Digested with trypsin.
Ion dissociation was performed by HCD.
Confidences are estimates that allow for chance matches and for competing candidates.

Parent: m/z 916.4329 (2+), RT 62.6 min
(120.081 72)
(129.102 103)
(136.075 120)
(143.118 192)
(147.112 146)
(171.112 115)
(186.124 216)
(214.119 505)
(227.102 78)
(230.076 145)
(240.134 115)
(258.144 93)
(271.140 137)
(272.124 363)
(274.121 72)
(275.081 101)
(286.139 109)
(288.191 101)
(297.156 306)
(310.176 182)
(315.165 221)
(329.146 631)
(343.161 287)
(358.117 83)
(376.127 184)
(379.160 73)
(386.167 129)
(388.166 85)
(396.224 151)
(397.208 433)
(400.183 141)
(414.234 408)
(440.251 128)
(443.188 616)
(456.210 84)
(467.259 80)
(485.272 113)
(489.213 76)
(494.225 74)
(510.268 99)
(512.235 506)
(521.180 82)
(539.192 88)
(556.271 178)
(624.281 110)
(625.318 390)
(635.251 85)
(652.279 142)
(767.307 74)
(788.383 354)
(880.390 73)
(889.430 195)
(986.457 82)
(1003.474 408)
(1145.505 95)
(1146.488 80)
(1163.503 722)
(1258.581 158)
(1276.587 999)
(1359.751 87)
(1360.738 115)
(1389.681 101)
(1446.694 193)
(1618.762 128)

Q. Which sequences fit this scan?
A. (+43.01)-AVGDGILC(+57.02)NTYIDSYK (confidence 0.99)

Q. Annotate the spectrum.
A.
mz,ion
129.102,y1-H2O
136.075,Imm-Y
143.118,int(GI-CO)
147.112,y1
171.112,int(GI)
186.124,a2
214.119,b2
230.076,int(GDG)
271.140,b3
272.124,int(VGD)
274.121,int(LC(+57.02))
275.081,int(C(+57.02)N)
286.139,int(DGI)
310.176,y2
329.146,int(VGDG)
343.161,int(GDGI)
358.117,int(C(+57.02)NT-H2O)
376.127,int(C(+57.02)NT)
379.160,int(NTY)
386.167,b4
388.166,int(LC(+57.02)N)
397.208,y3
443.188,b5
489.213,int(LC(+57.02)NT)
494.225,y4-H2O
512.235,y4
539.192,int(C(+57.02)NTY)
556.271,b6
625.318,y5
788.383,y6
889.430,y7
1003.474,y8
1163.503,y9
1258.581,y10-H2O
1276.587,y10
1389.681,y11
1446.694,y12

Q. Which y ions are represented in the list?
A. y1, y2, y3, y4, y5, y6, y7, y8, y9, y10, y11 and y12.

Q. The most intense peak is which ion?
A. m/z 1276.587 represents y10, namely the last 10 residues (LCNTYIDSYK), charge 1+.

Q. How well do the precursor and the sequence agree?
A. Theoretical m/z = 916.4302, thus error = +3.0 ppm.